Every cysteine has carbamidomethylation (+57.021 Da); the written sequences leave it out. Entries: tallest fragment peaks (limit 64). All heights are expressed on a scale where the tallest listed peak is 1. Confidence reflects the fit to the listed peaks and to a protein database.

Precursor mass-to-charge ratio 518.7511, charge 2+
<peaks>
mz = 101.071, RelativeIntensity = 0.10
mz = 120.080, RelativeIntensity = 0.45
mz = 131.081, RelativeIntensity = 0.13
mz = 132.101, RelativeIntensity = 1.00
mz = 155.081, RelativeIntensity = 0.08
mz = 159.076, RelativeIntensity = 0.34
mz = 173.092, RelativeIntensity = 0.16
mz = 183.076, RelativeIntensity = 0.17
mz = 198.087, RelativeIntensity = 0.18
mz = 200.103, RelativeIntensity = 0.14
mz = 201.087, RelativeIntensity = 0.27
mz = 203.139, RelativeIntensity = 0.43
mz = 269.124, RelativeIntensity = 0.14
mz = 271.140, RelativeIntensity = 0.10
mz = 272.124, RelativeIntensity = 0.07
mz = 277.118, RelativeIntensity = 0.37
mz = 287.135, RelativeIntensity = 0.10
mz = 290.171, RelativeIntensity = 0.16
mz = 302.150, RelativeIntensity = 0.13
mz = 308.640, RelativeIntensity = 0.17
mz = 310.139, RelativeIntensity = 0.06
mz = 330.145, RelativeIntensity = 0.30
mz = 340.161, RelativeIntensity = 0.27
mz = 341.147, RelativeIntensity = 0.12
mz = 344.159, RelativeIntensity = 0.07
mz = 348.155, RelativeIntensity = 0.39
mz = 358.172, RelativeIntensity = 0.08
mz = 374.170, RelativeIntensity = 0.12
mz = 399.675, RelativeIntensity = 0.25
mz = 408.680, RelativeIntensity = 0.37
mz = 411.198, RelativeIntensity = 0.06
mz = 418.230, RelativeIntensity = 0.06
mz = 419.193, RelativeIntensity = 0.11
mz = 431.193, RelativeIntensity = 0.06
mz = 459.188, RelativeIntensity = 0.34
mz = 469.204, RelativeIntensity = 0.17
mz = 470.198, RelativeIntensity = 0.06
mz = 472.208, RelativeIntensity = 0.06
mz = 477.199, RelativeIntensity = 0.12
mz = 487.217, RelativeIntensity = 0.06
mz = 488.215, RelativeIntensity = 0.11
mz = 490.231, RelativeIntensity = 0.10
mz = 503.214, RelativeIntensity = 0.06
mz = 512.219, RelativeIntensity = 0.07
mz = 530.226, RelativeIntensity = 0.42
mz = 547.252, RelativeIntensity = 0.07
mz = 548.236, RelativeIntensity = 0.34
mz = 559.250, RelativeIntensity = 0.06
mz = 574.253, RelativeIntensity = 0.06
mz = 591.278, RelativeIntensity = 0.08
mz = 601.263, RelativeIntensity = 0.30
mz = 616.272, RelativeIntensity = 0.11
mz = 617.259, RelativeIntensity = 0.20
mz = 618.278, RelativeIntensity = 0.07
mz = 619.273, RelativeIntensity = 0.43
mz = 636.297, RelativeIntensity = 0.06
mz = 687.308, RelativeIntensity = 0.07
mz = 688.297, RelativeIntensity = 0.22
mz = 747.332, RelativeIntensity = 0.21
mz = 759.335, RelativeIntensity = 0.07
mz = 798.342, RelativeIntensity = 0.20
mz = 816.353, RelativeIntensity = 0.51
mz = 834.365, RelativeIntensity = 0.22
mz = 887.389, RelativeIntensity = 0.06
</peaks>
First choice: EAFEAAQSAL
How sure: very strong
Modifications: none
Chemical formula: C45H69N11O17
Calculated mass: 1035.4873 Da
Error: +0.3 ppm
Intensity explained: 68%
Source protein: L-lysine--8-amino-7-oxononanoate transaminase (bioK1, A0A0D8FYE0)
Protein positions: 444-453
Species: Ferrimicrobium acidiphilum
Stretches of unproven order: E1-A2
Labelled peaks: 132.10 y(1); 816.35 b(8)-H2O; 120.08 immonium F; 203.14 y(2); 619.27 b(6); 530.23 b(5)-H2O; 348.16 b(3); 277.12 FE internal; 548.24 b(5); 159.08 SA internal; 459.19 b(4)-H2O; 330.15 b(3)-H2O; 601.26 b(6)-H2O; 201.09 b(2); 834.37 b(8); 747.33 b(7); 183.08 b(2)-H2O; 290.17 y(3); 173.09 a(2); 269.12 AQS-H2O internal; 200.10 AQ internal; 131.08 SA-CO internal; 477.20 b(4); 419.19 AFEA internal; 287.14 AQS internal; 271.14 AAQ internal; 101.07 immonium Q; 591.28 a(6); 358.17 AAQS internal; 272.12 EAA internal; 418.23 y(4); 887.39 b(9)-H2O

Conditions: Source organism: Ferrimicrobium acidiphilum DSM 19497. Conditions of this sample: strain: DSM 19497; material: cells. Proteolysis: trypsin. Note that the data were acquired on Orbitrap Fusion with HCD fragmentation.